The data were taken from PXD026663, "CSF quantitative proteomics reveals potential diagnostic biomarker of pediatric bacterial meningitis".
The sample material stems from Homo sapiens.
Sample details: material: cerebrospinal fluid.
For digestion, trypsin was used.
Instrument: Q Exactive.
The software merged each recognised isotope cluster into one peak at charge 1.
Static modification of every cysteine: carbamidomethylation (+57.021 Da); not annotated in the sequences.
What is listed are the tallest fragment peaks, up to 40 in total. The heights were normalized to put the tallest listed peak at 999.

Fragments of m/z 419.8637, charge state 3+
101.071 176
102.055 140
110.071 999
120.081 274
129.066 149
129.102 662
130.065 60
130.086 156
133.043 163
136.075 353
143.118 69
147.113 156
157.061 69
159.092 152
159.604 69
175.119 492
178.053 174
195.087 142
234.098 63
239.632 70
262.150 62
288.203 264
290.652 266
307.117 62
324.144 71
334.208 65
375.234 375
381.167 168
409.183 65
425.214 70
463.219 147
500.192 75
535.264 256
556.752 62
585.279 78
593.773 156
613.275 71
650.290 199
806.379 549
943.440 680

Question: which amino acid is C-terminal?
R = arginine.

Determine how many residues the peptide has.
11 residues long.

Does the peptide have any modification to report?
No, nothing to report.

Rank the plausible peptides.
AGWHGVDCSIR 0.99

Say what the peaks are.
101.07 = a2 | 110.07 = immonium H | 129.07 = b2 | 133.04 = immonium C(cam) | 159.09 = immonium W | 175.12 = y1 | 195.09 = internal HG | 288.20 = y2 | 324.14 = internal WH | 375.23 = y3 | 381.17 = internal GWH | 409.18 = internal HGVD | 463.22 = y8-H2O++ | 535.26 = y4 | 556.75 = y9-NH3++ | 593.77 = y10++ | 650.29 = y5 | 806.38 = y7 | 943.44 = y8

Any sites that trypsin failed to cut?
No missed cleavages.